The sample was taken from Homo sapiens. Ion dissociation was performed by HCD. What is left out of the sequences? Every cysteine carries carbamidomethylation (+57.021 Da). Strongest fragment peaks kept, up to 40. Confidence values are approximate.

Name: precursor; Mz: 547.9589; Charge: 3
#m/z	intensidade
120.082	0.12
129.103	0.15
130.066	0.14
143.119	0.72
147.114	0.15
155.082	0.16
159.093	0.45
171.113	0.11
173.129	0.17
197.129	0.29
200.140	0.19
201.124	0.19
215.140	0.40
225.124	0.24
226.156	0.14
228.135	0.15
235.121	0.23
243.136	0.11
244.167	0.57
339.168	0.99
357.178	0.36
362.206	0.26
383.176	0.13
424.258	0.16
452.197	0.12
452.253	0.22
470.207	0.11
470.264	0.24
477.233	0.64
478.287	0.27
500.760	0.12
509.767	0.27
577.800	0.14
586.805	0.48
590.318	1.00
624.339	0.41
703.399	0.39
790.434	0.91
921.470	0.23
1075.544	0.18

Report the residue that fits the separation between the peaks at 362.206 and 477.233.
The gap is 115.027, which matches aspartate (D), residue mass 115.027.

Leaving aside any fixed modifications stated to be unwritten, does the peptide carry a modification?
No, nothing to report.

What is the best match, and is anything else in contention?
EINLPGPMSLIDNTK, 99%

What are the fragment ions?
147.114 -> y1, 362.206 -> y3, 477.233 -> y4, 590.318 -> y5, 703.399 -> y6, 790.434 -> y7, 921.470 -> y8, 509.767 -> y9++, 1075.544 -> y10, 586.805 -> y11++, 243.136 -> b2, 357.178 -> b3, 470.264 -> b4, 624.339 -> b6, 129.103 -> y1-H2O, 500.760 -> y9-H2O++, 577.800 -> y11-H2O++, 225.124 -> b2-H2O, 339.168 -> b3-H2O, 452.253 -> b4-H2O, 215.140 -> a2, 155.082 -> int(PG), 173.129 -> int(SL-CO), 200.140 -> int(IN-CO), 201.124 -> int(SL), 228.135 -> int(IN), 383.176 -> int(PGPM), 470.207 -> int(PGPMS)